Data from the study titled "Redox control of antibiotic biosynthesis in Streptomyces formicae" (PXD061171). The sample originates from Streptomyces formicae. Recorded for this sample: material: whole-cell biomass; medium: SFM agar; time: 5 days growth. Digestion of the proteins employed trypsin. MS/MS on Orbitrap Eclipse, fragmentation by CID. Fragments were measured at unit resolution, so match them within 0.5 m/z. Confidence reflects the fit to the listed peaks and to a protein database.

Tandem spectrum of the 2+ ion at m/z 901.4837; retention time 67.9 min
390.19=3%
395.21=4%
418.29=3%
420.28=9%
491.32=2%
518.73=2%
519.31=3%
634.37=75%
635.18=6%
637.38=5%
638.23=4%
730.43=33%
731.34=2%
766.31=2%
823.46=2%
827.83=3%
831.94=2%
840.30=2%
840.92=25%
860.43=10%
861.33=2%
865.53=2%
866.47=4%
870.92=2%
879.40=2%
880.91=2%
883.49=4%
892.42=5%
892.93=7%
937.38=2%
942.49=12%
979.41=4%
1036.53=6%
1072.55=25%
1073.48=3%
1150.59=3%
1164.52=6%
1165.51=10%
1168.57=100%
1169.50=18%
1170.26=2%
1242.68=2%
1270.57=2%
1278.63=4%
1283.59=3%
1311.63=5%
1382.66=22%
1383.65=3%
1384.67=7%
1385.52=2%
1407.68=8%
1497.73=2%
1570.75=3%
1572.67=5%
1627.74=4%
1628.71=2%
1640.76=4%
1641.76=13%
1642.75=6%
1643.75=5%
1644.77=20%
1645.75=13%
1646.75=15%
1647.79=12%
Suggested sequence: (tmtpro)-LTDPEPDGLGLSQR
P(correct): 65%
Next best: (tmtpro)-LTDPEPDGLGISQR (confidence 30%)
Leucine and isoleucine cannot be told apart here.
Fragment annotation (best match): 390.19 y3, 418.29 b1, 491.32 a2, 519.31 b2, 634.37 b3, 635.18 b3 13C, 730.43 y7, 860.43 b5, 861.33 b5 13C, 892.42 p-H2O^2, 942.49 y9, 1072.55 b7, 1073.48 b7 13C, 1150.59 y11-H2O, 1168.57 y11, 1169.50 y11 13C, 1242.68 b9, 1283.59 y12, 1384.67 y13, 1385.52 y13 13C, 1627.74 b13, 1628.71 b13 13C